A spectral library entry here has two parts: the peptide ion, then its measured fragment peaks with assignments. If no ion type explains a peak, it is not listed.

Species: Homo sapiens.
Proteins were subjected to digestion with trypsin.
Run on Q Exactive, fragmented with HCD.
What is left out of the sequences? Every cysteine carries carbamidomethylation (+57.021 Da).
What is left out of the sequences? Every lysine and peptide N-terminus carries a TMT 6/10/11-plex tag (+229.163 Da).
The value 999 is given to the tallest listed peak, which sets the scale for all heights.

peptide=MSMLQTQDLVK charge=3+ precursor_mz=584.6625
1. (101.07 153) = imm Q
2. (212.10 65) = internal QT-H2O
3. (230.11 64) = internal QT
4. (230.17 526) = intact tag
5. (244.09 49) = internal QD
6. (345.14 76) = internal TQD
7. (361.21 74) = b_1
8. (376.28 999) = y_1
9. (448.24 266) = b_2
10. (475.34 528) = y_2
11. (551.29 136) = a_3
12. (561.27 52) = b_3-H2O
13. (579.28 672) = b_3
14. (588.43 220) = y_3
15. (664.37 90) = a_4
16. (692.37 426) = b_4
17. (703.46 259) = y_4
18. (792.43 53) = a_5
19. (814.49 50) = y_5-NH3
20. (820.43 218) = b_5
Probability: 99%

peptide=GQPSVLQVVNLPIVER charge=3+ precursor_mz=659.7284
1. (101.07 154) = imm Q
2. (175.12 268) = y_1
3. (230.17 664) = intact tag
4. (415.25 407) = b_2
5. (581.32 301) = b_4-H2O
6. (599.34 409) = b_4
7. (613.37 518) = y_5
8. (670.41 327) = a_5
9. (698.40 999) = b_5
10. (726.45 143) = y_6
11. (811.49 313) = b_6
12. (840.49 422) = y_7
Probability: 99%

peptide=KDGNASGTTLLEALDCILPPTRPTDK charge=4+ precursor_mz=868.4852
1. (230.17 730) = intact tag
2. (351.73 560) = b_2^2
3. (376.28 936) = y_1
4. (437.26 192) = b_4^2
5. (472.78 147) = b_5^2
6. (516.30 254) = b_6^2
7. (544.81 252) = b_7^2
8. (562.32 201) = y_8-NH3^2
9. (570.83 844) = y_8^2
10. (586.33 268) = b_8-H2O^2
11. (595.33 463) = b_8^2
12. (627.37 235) = y_9^2
13. (636.85 649) = b_9-H2O^2
14. (645.86 999) = b_9^2
15. (689.40 259) = y_4
16. (693.39 334) = b_10-H2O^2
17. (702.39 818) = b_10^2
18. (758.94 465) = b_11^2
19. (763.93 554) = y_11^2
20. (821.44 327) = y_12^2
21. (823.46 518) = b_12^2
22. (858.98 279) = b_13^2
23. (877.99 251) = y_13^2
24. (913.51 310) = y_14^2
25. (973.04 150) = b_15^2
26. (978.03 306) = y_15^2
27. (1034.57 257) = y_16^2
28. (1140.66 580) = y_8
Probability: 99%

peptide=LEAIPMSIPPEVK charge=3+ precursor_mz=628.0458
1. (195.11 32) = internal PP
2. (199.11 91) = internal PE-CO
3. (201.11 46) = internal PM-CO
4. (227.10 132) = internal PE
5. (229.10 44) = internal PM
6. (230.17 359) = intact tag
7. (298.12 230) = internal PMS-H2O
8. (315.26 39) = a_1
9. (316.13 64) = internal PMS
10. (324.16 38) = internal PPE
11. (326.17 31) = internal PEV
12. (343.25 86) = b_1
13. (351.22 312) = y_4^2
14. (376.28 381) = y_1
15. (399.75 425) = y_5^2
16. (444.30 37) = a_2
17. (472.30 245) = b_2
18. (475.35 341) = y_2
19. (515.34 97) = a_3
20. (543.33 695) = b_3
21. (604.39 250) = y_3
22. (656.42 999) = b_4
23. (701.44 485) = y_4
24. (753.48 34) = b_5
25. (798.49 401) = y_5
26. (884.51 83) = b_6
27. (953.54 145) = b_7-H2O
28. (971.55 141) = b_7
Probability: 99%

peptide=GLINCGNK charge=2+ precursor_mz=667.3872
1. (230.17 999) = intact tag
2. (259.20 53) = a_1
3. (287.19 257) = b_1
4. (372.28 221) = a_2
5. (376.28 212) = y_1
6. (400.28 344) = b_2
7. (485.37 81) = a_3
8. (490.32 49) = y_2
9. (513.36 159) = b_3
10. (547.34 111) = y_3
11. (627.40 121) = b_4
12. (658.87 90) = parent-NH3^2
13. (707.37 106) = y_4
14. (759.44 71) = a_5
15. (787.44 55) = b_5
16. (804.39 47) = y_5-NH3
17. (821.41 221) = y_5
18. (934.50 89) = y_6
19. (958.49 57) = b_7
Probability: 99%